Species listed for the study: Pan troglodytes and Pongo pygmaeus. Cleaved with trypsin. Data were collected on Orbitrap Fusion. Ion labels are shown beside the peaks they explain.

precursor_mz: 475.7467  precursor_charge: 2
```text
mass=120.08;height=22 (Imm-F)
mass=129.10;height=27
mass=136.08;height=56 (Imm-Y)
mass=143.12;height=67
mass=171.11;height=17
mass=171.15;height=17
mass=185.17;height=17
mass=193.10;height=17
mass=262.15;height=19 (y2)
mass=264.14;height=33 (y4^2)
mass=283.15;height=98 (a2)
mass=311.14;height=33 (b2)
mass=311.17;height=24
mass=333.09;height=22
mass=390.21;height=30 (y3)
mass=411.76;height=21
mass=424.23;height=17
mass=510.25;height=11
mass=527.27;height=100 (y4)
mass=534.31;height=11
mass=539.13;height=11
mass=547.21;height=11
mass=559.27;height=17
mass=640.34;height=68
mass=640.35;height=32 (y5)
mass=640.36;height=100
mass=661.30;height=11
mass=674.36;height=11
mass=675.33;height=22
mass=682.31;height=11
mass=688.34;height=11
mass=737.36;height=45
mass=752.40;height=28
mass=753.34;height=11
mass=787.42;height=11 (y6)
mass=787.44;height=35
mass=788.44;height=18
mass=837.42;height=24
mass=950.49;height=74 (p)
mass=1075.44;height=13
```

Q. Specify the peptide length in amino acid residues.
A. Number of residues: 7.

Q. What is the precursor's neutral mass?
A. By the relation M = (m/z − 1.00728) × 2, M is 949.479 Da.

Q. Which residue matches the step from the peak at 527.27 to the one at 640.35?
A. For a gap of 113.08, the match is leucine or isoleucine (L/I), with residue mass 113.08.

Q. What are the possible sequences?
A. YFLHQSR, 0.98

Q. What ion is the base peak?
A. Identity of m/z 527.27: y4 - the last 4 residues (HQSR), charge 1+.

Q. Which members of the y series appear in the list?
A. y2, y3, y4, y5 and y6.

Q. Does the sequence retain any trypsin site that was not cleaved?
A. The peptide contains none.